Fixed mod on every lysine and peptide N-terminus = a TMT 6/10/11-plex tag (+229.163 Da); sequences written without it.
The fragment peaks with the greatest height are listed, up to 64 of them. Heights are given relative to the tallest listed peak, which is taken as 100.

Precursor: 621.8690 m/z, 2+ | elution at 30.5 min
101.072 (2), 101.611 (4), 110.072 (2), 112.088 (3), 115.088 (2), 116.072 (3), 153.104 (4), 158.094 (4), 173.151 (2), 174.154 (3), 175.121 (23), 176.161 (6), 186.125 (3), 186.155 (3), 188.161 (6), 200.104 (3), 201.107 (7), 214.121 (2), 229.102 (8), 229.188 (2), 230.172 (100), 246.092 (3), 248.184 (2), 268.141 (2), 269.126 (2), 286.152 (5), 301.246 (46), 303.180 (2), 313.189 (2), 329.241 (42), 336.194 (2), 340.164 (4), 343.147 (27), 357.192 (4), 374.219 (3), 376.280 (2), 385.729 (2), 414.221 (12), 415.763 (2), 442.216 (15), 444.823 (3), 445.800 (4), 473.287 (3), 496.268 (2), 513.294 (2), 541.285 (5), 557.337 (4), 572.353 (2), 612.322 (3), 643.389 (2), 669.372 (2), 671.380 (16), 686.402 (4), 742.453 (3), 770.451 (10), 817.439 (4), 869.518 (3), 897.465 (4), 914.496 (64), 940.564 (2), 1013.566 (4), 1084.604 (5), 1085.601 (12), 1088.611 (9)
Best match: VPMNVVAQR [0.99]
Calculated mass: 1241.7117 Da | Backbone bonds with an ion: 8 of 8 | Measured neutral mass: 1241.723 Da
Assigned peaks: cleaved tag = 230.172, y8 = 914.496, a1 = 301.246, b1 = 329.241, int(PMN) = 343.147, y1 = 175.121, b4 = 671.380, int(PMNV) = 442.216, b5 = 770.451, int(PM) = 229.102, int(PM-CO) = 201.107, y2-NH3 = 286.152, int(PMNVV) = 541.285, y6 = 686.402, y7 = 817.439, y3-NH3 = 357.192, y1-NH3 = 158.094, b3 = 557.337, y8-NH3 = 897.465, y3 = 374.219, int(MN) = 246.092, b6 = 869.518, a5 = 742.453, int(NV-CO) = 186.125, int(AQ) = 200.104, y4 = 473.287, int(PMNVVA) = 612.322, imm(R-NH3) = 112.088, y5 = 572.353, int(NV) = 214.121, y2 = 303.180, b7 = 940.564, int(NVV) = 313.189, imm(Q) = 101.072, a4 = 643.389, y6-NH3 = 669.372

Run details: A single TMT-labelled proteomics run of an Erwinia sample, apparently testing acquisition settings (Top10 HCD, isolation width 2, stepped collision energy 45, 60 min gradient). Protein digestion was performed with trypsin. Peptide fragmentation: HCD.